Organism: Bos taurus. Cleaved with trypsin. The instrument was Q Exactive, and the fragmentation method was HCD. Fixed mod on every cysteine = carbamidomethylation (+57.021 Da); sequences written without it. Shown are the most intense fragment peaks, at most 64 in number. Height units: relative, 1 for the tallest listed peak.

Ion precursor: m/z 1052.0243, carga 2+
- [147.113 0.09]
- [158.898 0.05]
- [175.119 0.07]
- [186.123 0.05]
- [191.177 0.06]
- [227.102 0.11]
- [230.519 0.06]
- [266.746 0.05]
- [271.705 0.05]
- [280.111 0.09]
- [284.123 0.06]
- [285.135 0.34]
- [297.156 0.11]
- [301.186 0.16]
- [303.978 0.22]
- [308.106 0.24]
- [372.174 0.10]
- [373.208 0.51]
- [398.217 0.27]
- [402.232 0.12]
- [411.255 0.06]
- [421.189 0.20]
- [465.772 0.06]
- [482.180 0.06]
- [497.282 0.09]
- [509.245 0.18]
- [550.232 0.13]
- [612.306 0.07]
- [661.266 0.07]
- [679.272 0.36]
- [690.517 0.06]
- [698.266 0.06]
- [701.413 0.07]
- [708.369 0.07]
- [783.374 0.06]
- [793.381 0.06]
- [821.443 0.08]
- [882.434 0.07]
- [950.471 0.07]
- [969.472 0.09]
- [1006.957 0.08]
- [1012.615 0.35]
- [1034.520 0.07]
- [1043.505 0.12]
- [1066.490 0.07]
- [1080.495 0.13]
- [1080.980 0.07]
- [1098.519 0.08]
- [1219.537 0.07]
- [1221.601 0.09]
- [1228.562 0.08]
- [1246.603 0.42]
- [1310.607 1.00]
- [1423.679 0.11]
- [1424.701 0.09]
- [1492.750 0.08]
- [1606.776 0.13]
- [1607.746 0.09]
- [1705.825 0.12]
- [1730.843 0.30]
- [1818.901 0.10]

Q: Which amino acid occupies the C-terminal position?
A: The residue is lysine (K).

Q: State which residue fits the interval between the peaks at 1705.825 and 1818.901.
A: It works out to 113.076, which fits leucine or isoleucine (L/I) (residue mass 113.084).

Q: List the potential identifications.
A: {"FHLVDGNVSGEFTDLVPEK": "98%"}

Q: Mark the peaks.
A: 147.113 (y1), 373.208 (y3), 1221.601 (y11), 1606.776 (y15), 1705.825 (y16), 1818.901 (y17), 285.135 (b2), 398.217 (b3), 497.282 (b4), 612.306 (b5), 783.374 (b7), 882.434 (b8), 969.472 (b9), 1730.843 (b16), 1043.505 (parent-NH3^2)
Looks chimeric with: CFIEEIPDETM(ox)VIGNYR [z=2] - 175.119 (y1), 308.106 (b2), 421.189 (b3), 509.245 (y4), 550.232 (b4), 679.272 (b5), 1098.519 (y9), 1310.607 (y11), 1423.679 (y12)